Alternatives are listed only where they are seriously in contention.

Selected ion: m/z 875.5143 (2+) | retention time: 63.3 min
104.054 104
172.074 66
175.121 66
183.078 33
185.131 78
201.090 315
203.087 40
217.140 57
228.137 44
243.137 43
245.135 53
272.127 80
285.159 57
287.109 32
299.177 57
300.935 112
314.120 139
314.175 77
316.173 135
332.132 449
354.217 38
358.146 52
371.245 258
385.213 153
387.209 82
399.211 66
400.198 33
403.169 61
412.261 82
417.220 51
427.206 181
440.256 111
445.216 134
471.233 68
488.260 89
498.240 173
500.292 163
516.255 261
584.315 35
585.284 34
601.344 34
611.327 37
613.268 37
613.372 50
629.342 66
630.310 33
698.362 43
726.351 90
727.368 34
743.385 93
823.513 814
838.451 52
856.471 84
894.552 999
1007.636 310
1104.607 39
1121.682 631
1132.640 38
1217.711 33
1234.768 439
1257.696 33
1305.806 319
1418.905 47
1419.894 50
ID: EAMLALNIAPIIEPVR (prob. 0.99)
Modifications: none; Elemental formula: C79H136N20O22S; Intensity explained: 82%; Bonds covered: 12 of 15; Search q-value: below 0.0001; Observed mass: 1749.014 Da; Residues the ladder does not order: E1-A2, P10-I11, P14-V15
Identified fragments: immonium M at 104.054 | y1 at 175.121 | b2-H2O at 183.078 | int. LA at 185.131 | b2 at 201.090 | int. AM at 203.087 | int. ML-CO at 217.140 | int. LN at 228.137 | int. IE at 243.137 | int. ML at 245.135 | int. ALN at 299.177 | b3-H2O at 314.120 | int. AML at 316.173 | b3 at 332.132 | y3-NH3 at 354.217 | y3 at 371.245 | int. AMLA at 387.209 | int. LALN at 412.261 | a4 at 417.220 | b4-H2O at 427.206 | b4 at 445.216 | a5 at 488.260 | b5-H2O at 498.240 | y4 at 500.292 | b5 at 516.255 | a6 at 601.344 | b6-H2O at 611.327 | y5 at 613.372 | b6 at 629.342 | b7 at 743.385 | y7 at 823.513 | b8 at 856.471 | y8 at 894.552 | y9 at 1007.636 | y10 at 1121.682 | y11 at 1234.768 | y12 at 1305.806

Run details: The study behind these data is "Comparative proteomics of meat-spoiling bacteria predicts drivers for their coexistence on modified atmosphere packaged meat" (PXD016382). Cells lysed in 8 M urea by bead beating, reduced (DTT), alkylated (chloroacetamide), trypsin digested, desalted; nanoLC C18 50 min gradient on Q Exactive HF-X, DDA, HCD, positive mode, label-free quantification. Sample details: material: bacterial cells; medium: meat simulation medium; time: exponential growth phase. The proteins underwent trypsin digestion. MS2 spectra: HCD, acquired on Q Exactive HF-X.